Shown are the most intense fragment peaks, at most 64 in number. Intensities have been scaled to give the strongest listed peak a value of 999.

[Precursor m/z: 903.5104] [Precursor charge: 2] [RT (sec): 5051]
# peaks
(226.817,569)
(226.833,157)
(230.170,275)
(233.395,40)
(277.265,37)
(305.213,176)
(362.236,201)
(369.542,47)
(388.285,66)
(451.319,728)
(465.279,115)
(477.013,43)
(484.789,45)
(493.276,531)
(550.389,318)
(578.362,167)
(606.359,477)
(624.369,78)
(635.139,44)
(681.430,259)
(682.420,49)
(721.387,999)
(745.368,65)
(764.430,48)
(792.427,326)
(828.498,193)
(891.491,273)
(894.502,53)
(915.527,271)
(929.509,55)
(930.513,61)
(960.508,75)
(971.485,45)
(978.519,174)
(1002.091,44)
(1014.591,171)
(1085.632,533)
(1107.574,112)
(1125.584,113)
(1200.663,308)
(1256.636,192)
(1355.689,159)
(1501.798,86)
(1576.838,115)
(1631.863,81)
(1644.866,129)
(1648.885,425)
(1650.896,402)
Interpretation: [TMTpro]-GMIN[Deamidated]AVSFMVK[TMTpro]
Probability correct: 0.99
Mods: a TMTpro tag on the N-terminus, deamidation on N4 and a TMTpro tag on K11 | Formula: C69[13C]14H138N14[15N]4O21S2 | Calculated mass: 1805.0076 Da | Precursor mass error: -0.8 ppm | Bond coverage: 10 of 10
Ion assignments:
mz,ion
305.21,whole tag
362.24,b1
451.32,y1
465.28,a2
493.28,b2
550.39,y2
578.36,a3
606.36,b3
681.43,y3
721.39,b4
764.43,a5
792.43,b5
828.50,y4
891.49,b6
894.50,precursor-H2O^2+
915.53,y5
960.51,b7-H2O
978.52,b7
1014.59,y6
1085.63,y7
1107.57,b8-H2O
1125.58,b8
1200.66,y8
1256.64,b9
1355.69,b10

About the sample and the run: For digestion, trypsin was used. Spectra were acquired on Orbitrap Fusion Lumos.